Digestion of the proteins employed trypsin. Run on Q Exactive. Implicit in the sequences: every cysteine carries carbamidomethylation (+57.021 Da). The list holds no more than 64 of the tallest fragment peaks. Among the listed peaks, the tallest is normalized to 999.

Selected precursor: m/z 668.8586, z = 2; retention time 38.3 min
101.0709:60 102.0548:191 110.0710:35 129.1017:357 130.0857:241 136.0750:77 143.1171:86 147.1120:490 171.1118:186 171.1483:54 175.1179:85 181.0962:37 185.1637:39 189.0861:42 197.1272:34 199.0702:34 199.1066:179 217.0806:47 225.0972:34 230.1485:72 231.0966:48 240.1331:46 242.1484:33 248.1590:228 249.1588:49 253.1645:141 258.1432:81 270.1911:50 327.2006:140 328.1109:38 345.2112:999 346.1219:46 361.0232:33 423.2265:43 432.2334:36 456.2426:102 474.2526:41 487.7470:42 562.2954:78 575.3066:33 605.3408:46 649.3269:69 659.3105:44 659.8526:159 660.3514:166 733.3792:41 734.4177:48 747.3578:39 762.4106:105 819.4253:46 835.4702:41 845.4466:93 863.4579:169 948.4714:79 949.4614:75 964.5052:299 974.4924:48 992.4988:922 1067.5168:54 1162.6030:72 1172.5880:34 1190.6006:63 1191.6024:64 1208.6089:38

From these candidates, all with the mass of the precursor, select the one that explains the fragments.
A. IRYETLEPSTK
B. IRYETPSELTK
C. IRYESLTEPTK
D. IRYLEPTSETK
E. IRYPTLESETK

Result: C, IRYESLTEPTK. The counts of b and y ions that match are 6 for A, 6 for B, 13 for C, 5 for D and 5 for E.

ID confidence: 99%
Peak identities:
y1: 147.11
y2: 248.16
y3: 345.21
y4: 474.25
y9: 1067.52
b2: 270.19
b4: 562.30
b5: 649.33
b6: 762.41
b7: 863.46
b7++: 432.23
b8: 992.50
b10: 1190.60
y1-H2O: 129.10
y1-NH3: 130.09
y2-H2O: 230.15
y3-H2O: 327.20
y4-H2O: 456.24
b2-NH3: 253.16
b7-H2O: 845.45
b7-H2O++: 423.23
b8-H2O: 974.49
b8-H2O++: 487.75
b10-H2O: 1172.59
a6: 734.42
a8: 964.51
a10: 1162.60
p-H2O++: 659.85
internal-PT-CO: 171.11
internal-PT-H2O: 181.10
internal-ES-CO: 189.09
internal-ES-H2O: 199.07
internal-PT: 199.11
internal-ES: 217.08
internal-TE: 231.10
E immonium: 102.05
Y immonium: 136.08
p-H2O++ iso1: 660.35
b10 iso1: 1191.60